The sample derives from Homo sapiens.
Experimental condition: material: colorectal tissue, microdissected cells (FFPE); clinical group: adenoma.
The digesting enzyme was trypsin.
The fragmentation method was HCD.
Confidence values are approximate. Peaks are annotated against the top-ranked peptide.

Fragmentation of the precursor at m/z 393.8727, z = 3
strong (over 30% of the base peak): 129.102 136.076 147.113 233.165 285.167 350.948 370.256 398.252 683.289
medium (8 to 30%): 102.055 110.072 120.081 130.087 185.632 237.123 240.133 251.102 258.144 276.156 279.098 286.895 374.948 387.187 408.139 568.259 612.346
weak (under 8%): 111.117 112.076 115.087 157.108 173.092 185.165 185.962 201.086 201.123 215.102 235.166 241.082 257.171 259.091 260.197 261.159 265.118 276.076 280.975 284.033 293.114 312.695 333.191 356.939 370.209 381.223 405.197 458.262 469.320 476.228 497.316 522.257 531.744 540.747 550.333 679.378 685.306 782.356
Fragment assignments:
y1	147.113
y2	276.156
y3	405.197
y4	568.259
y5	683.289
y6	782.356
b2	285.167
b3	398.252
b4	497.316
b5	612.346
y1-H2O	129.102
y1-NH3	130.087
y2-H2O	258.144
y3-H2O	387.187
b3-NH3	381.223
a2	257.171
a3	370.256
int VD	215.102
int EE-H2O	241.082
int DY-CO	251.102
int EE	259.091
int YE-CO	265.118
int DY	279.098
int YE	293.114
int DYE	408.139
imm E	102.055
imm Y	136.076
Shortlist:
1) RQLVDYEEK [0.99]
Mods: none | Molecular formula: C51H82N14O18 | Calculated monoisotopic mass: 1178.5932 Da | Matched intensity: 65% | Cleavages seen: 7 of 8 | Neutral mass: 1178.596 Da